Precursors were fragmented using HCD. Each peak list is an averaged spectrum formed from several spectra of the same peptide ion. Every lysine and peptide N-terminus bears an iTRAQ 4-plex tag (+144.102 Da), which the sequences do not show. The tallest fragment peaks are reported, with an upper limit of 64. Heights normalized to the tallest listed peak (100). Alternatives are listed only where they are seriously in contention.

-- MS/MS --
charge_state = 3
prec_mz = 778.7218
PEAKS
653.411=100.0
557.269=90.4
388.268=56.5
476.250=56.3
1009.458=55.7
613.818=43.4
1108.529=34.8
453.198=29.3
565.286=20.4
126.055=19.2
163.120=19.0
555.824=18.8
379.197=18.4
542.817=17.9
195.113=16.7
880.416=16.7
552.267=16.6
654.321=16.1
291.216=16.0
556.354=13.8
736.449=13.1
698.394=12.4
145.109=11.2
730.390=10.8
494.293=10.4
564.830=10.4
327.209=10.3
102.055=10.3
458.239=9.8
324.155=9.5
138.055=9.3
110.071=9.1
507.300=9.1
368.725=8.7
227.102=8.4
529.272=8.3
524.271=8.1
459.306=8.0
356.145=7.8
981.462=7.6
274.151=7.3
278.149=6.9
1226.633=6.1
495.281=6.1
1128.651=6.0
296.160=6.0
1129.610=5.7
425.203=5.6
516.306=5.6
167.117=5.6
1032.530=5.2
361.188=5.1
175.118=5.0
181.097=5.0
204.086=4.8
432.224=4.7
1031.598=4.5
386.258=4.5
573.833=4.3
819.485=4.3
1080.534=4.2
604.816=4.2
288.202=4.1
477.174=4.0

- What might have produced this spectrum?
  EGPEPPEEVPPPTT(+79.97)PPAPK
How sure: confident, 98%
Alternative assignments: nothing close

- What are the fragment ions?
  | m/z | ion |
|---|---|
| 653.411 | y5 |
| 557.269 | b4 |
| 388.268 | y2 |
| 1009.458 | b8 |
| 613.818 | y10(2+) |
| 1108.529 | b9 |
| 453.198 | int EPPE |
| 195.113 | int PP |
| 880.416 | b7 |
| 552.267 | int PPEEV |
| 654.321 | b5 |
| 291.216 | y1 |
| 556.354 | y4 |
| 736.449 | y6-H3PO4 |
| 145.109 | whole tag |
| 564.830 | y10-H3PO4(2+) |
| 327.209 | y5(2+) |
| 102.055 | imm. E |
| 324.155 | int PEP |
| 368.725 | y6-H3PO4(2+) |
| 227.102 | int PE |
| 529.272 | a4 |
| 459.306 | y3 |
| 356.145 | int PEE |
| 981.462 | a8 |
| 274.151 | b1 |
| 278.149 | int PPT-H2O |
| 1226.633 | y10 |
| 1128.651 | y10-H3PO4 |
| 296.160 | int PPT |
| 516.306 | y9-H3PO4(2+) |
| 167.117 | int PP-CO |
| 1032.530 | y8 |
| 1031.598 | y9-H3PO4 |
| 1080.534 | a9 |
| 604.816 | y10-H2O(2+) |
| 477.174 | int PPTT(+79.97) |